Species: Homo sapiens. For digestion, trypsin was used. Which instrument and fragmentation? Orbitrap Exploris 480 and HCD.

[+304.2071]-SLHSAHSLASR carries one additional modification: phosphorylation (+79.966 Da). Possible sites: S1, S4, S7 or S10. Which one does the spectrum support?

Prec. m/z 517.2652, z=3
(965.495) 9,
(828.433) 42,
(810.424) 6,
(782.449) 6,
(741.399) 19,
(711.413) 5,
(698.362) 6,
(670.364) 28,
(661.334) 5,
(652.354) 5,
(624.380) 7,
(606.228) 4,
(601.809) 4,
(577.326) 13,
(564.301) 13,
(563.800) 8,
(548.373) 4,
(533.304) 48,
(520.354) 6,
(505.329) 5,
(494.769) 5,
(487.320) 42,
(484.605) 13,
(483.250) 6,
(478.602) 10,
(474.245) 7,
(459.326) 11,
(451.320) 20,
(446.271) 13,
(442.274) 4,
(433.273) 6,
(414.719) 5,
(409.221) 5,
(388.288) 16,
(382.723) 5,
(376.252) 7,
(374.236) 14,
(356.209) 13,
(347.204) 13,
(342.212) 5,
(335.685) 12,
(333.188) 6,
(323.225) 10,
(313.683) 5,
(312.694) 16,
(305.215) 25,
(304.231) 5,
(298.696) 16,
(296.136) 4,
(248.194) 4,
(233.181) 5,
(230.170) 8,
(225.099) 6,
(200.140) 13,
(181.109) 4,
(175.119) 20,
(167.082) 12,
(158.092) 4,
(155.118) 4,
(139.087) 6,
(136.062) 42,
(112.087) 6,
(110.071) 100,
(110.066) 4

S1 is the modified position, so the peptide reads [+304.2071]-S[+79.9663]LHSAHSLASR. The assignment to S1 agrees with y9^2+ at 483.250, y8 at 828.433 and y9 at 965.495, while the assignment to S4 does not. Modification at S1 explains y5 at 533.304, y6 at 670.364 and y8 at 828.433; modification at S7 does not. S1 fits y5 at 533.304, y6 at 670.364 and y8 at 828.433; the alternative, S10, fails to.

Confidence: very high
Labelled peaks:
m/z 110.071: imm H
m/z 112.087: imm R-NH3
m/z 158.092: y1-NH3
m/z 175.119: y1
m/z 225.099: int. HS
m/z 296.136: int. HSA
m/z 305.215: intact tag
m/z 312.694: b3-H3PO4^2+
m/z 333.188: y3
m/z 335.685: y6^2+
m/z 356.209: b4-H3PO4^2+
m/z 409.221: int. LHSA
m/z 414.719: y8^2+
m/z 446.271: y4
m/z 474.245: y9-H2O^2+
m/z 483.250: y9^2+
m/z 484.605: p-H3PO4^3+
m/z 487.320: b2-H3PO4
m/z 533.304: y5
m/z 624.380: b3-H3PO4
m/z 652.354: y6-H2O
m/z 670.364: y6
m/z 711.413: b4-H3PO4
m/z 741.399: y7
m/z 782.449: b5-H3PO4
m/z 810.424: y8-H2O
m/z 828.433: y8
m/z 965.495: y9